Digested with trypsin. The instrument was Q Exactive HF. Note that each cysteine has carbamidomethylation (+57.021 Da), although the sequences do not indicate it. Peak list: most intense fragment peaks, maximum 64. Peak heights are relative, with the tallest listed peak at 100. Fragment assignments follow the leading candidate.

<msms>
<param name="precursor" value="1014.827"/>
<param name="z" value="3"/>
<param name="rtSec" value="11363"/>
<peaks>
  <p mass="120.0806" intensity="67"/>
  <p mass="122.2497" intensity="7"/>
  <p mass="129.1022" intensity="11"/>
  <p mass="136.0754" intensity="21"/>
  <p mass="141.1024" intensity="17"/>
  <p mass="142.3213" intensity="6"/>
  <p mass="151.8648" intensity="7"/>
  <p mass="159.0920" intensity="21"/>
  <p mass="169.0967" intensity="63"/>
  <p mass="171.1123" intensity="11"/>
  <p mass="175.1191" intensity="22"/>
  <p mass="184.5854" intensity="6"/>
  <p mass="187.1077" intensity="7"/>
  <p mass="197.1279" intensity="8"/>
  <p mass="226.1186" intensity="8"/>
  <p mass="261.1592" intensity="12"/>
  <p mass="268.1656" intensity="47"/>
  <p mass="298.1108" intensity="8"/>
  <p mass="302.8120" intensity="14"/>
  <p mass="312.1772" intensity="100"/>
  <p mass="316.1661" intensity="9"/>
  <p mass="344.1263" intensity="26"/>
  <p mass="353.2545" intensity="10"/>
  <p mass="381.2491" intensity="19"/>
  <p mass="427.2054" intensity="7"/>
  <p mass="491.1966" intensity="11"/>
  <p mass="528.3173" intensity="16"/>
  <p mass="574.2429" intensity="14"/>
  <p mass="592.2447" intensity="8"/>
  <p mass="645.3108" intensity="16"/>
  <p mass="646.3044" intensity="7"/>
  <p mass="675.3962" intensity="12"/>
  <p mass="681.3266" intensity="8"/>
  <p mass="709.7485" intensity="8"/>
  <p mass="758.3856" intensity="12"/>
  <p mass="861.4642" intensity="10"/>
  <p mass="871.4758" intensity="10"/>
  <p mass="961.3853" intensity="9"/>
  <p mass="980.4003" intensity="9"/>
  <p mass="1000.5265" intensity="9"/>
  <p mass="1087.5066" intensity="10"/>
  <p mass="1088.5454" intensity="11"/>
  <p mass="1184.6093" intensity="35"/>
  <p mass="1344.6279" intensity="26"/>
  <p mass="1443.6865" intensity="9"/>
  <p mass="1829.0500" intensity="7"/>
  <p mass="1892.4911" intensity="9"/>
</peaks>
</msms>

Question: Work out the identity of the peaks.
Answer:
mz,ion
175.1191,y1
312.1772,y2
427.2054,y3
645.3108,y5
758.3856,y6
871.4758,y7
1000.5265,y8
1184.6093,y10
1344.6279,y11
1443.6865,y12
169.0967,b2
268.1656,b3
381.2491,b4
528.3173,b5
675.3962,b6
861.4642,b7
141.1024,a2
353.2545,a4
171.1123,int AV
261.1592,int IF
344.1263,int PMD
491.1966,int PMDF
592.2447,int PMDFT
120.0806,immonium F
159.0920,immonium W

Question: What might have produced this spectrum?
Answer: PAVIFFWPMDFTFVCPSELIAFDHR [99%]